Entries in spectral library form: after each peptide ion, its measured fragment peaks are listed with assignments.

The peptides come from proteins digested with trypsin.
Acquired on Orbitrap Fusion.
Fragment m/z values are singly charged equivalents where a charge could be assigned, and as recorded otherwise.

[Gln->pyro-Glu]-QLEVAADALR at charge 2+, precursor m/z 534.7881
100.024|9
102.055|37 <immonium E>
103.040|10
110.072|37
110.084|10
120.081|36
133.086|12
136.076|35
159.076|27
173.129|47
175.119|35 <y1>
178.053|31
183.112|29
194.032|12
197.128|39 <a2>
201.125|11
209.723|10
220.570|63
223.106|9
225.042|11
225.123|37 <b2>
239.095|18
240.095|11
281.408|10
287.751|9
292.239|29
293.246|30
302.377|10
326.170|12 <a3>
354.167|44 <b3>
359.241|35 <y3>
425.238|14
474.270|18 <y4>
512.855|10
545.305|31 <y5>
616.343|100 <y6>
715.409|15 <y7>
How sure: very high

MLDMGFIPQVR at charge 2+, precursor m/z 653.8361
104.053|33 <immonium M>
108.223|5
109.028|5
115.087|6
120.080|21 <immonium F>
130.502|6
136.075|14
141.054|16
147.112|5
149.044|26
155.070|14
167.055|22
172.115|18
175.119|23 <y1>
178.053|8
183.149|8
210.024|6
217.136|62 <a2>
221.085|11
221.301|7
225.042|14
226.043|7
226.118|30
227.042|5
239.095|31
240.093|10
245.132|17 <b2>
271.296|5
285.010|15
299.061|15
337.830|6
343.017|11
355.068|100
359.027|88
360.159|32 <b3>
361.027|77
368.464|5
429.090|9
431.087|15
482.268|7 <y4-NH3>
499.297|59 <y4>
612.376|16 <y5>
666.803|6
692.358|7
705.366|12
728.333|7
759.448|10 <y6>
805.459|6
816.465|38 <y7>
818.439|6
925.481|7
931.526|14
947.507|15 <y8>
1062.528|25 <y9>
1175.627|7 <y10>
1339.583|7
How sure: very high

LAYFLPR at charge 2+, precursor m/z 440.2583
110.071|20
115.021|13
120.081|61 <immonium F>
120.790|10
129.102|23
136.065|11
136.075|100 <immonium Y>
157.134|52 <a2>
159.092|24
160.043|19
160.078|24
171.149|37
173.081|11
175.119|33 <y1>
178.053|21
185.129|25 <b2>
210.025|13
216.140|22
255.145|33 <y2-NH3>
283.143|12
322.186|12
380.060|14
385.253|21 <y3>
532.321|55 <y4>
608.648|12
680.368|22
695.382|66 <y5>
766.414|25 <y6>
How sure: very high